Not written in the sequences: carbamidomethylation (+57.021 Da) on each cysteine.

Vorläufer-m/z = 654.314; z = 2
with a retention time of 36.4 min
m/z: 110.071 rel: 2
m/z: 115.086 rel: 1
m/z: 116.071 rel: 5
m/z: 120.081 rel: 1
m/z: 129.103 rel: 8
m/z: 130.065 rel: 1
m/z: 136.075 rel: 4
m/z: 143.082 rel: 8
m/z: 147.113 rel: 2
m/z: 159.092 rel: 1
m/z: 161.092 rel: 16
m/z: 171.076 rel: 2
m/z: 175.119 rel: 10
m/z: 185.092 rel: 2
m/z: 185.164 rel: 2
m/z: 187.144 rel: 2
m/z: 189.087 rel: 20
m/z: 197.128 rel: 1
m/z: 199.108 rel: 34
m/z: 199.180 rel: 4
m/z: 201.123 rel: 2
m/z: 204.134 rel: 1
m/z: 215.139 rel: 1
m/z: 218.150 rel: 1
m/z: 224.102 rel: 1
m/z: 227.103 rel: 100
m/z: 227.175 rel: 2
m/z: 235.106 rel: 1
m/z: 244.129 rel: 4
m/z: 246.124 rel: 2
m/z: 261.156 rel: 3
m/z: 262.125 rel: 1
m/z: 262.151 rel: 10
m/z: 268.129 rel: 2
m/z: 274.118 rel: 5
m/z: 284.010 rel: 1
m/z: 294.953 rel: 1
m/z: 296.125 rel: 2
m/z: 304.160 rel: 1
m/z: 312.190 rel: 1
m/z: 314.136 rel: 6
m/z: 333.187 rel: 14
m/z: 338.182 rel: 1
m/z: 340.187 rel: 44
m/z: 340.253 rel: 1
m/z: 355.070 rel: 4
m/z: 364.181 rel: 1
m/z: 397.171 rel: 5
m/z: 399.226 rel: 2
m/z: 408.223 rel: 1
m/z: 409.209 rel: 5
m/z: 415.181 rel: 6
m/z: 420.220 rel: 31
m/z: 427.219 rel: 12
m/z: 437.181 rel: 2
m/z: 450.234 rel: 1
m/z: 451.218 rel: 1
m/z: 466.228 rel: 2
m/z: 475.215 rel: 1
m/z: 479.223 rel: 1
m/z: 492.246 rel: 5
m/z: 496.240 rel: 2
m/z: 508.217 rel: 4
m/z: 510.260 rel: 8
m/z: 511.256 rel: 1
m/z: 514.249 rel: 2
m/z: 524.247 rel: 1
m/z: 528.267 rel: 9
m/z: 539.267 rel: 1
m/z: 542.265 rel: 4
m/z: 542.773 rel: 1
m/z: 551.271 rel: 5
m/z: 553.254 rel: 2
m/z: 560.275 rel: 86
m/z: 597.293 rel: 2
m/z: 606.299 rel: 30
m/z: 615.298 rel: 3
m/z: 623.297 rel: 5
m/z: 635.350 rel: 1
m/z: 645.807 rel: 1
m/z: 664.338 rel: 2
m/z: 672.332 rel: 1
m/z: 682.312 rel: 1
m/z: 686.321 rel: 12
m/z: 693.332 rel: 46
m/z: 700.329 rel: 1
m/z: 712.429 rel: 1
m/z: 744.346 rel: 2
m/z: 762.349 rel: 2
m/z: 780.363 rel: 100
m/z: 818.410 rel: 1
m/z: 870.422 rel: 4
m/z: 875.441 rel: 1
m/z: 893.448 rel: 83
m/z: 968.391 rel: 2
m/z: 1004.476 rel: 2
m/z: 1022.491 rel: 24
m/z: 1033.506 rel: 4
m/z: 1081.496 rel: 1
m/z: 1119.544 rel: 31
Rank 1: TSPELSSWSASR
Chance of being right: 0.99
Chemical formula: C55H86N16O21; Calculated mass: 1306.6153 Da; Cleavages seen: 10 of 11; From protein: Lysine-specific demethylase 4B (KDM4B, O94953); Neutral mass: 1306.613 Da; Order not fixed by the main ion series: T1-S2
Annotated peaks: internal PE at 227.103; y7 at 780.363; y10^2+ at 560.275; y8 at 893.448; y6 at 693.332; internal PEL at 340.187; internal PE-CO at 199.108; y10 at 1119.544; y4 at 420.220; y5 at 606.299; y9 at 1022.491; b2 at 189.087; a2 at 161.092; y3 at 333.187; internal SPEL at 427.219; y1 at 175.119; y2 at 262.151; b5 at 528.267; b5-H2O at 510.260; internal SPE at 314.136; b4 at 415.181; y10-H2O^2+ at 551.271; b4-H2O at 397.171; internal SW at 274.118; b6 at 615.298; internal PELSS at 514.249; internal SPE-H2O at 296.125; b2-H2O at 171.076; internal LS at 201.123; b3-H2O at 268.129; internal SP at 185.092; b6-H2O at 597.293; y9-H2O at 1004.476; y7-H2O at 762.349; internal SW-CO at 246.124; internal PELSSW at 700.329; y8-H2O at 875.441; imm(W) at 159.092; prec-NH3^2+ at 645.807

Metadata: The sample was prepared from Homo sapiens. Fragmentation by HCD.